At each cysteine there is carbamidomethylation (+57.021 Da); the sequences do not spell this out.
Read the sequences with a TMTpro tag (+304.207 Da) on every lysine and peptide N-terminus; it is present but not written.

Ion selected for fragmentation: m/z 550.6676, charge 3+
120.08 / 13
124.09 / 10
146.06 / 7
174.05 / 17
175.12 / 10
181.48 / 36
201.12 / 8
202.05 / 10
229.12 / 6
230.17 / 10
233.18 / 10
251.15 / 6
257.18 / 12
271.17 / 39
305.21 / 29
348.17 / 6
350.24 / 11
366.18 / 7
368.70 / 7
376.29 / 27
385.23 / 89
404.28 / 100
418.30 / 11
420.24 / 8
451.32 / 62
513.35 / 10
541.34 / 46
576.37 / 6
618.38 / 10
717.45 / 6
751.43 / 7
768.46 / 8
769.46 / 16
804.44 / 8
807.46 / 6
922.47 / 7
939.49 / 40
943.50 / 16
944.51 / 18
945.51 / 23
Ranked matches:
#1 VHLDLW(+31.99)VK	90%
Formula: C65[13C]14H126N14[15N]4O19
Mass error: +0.7 ppm
Intensity explained: 58%
Order taken from the database: L3-D4, W6-V7
Peak assignments: 201.12 [int(LD-CO)], 229.12 [int(LD)], 251.15 [int(HL)], 271.17 [b2^2], 305.21 [intact tag], 366.18 [int(HLD)], 376.29 [a1], 385.23 [b4^2], 404.28 [b1], 451.32 [y1], 513.35 [a2], 541.34 [b2], 768.46 [y3], 769.46 [b4]

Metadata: Species listed for the study: Homo sapiens and Mus musculus. Sample conditions: run type: fraction series; material: hippocampus; tmt channels: wild type and Crbn knockout mice (4 each); fraction: 7. Peptides were produced with trypsin as the protease. The peptide ions were fragmented by HCD; the mass spectrometer was Orbitrap Eclipse.